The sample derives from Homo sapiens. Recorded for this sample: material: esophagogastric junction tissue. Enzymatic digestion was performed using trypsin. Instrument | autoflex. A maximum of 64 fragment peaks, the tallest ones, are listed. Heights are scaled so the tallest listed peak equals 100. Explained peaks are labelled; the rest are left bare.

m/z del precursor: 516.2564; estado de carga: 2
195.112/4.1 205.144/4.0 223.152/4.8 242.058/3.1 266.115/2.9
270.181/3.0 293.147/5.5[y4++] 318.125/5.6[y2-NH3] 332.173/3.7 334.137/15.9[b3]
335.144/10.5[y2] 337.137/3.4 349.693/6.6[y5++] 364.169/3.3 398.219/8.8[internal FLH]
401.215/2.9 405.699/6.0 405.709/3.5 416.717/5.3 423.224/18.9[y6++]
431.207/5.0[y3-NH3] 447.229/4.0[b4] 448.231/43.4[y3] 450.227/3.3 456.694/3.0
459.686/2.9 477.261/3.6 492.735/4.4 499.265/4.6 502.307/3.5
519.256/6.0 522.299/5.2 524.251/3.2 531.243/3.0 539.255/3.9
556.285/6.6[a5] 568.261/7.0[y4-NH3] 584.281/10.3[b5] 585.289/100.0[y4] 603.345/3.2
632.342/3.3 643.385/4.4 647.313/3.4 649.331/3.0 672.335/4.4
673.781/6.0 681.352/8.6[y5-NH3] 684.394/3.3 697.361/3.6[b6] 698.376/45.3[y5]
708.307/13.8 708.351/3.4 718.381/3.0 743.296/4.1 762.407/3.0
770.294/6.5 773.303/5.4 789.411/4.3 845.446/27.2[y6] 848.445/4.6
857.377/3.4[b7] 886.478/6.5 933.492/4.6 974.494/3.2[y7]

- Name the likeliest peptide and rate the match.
  - GEFLHLC[Carbamidomethyl]R (firm)

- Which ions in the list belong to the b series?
  b3, b4, b5, b6 and b7.

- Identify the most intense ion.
  m/z 585.289 is y4: the last 4 residues (HLCR), charge 1+.

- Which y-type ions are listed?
  y2, y3, y4, y5, y6 and y7.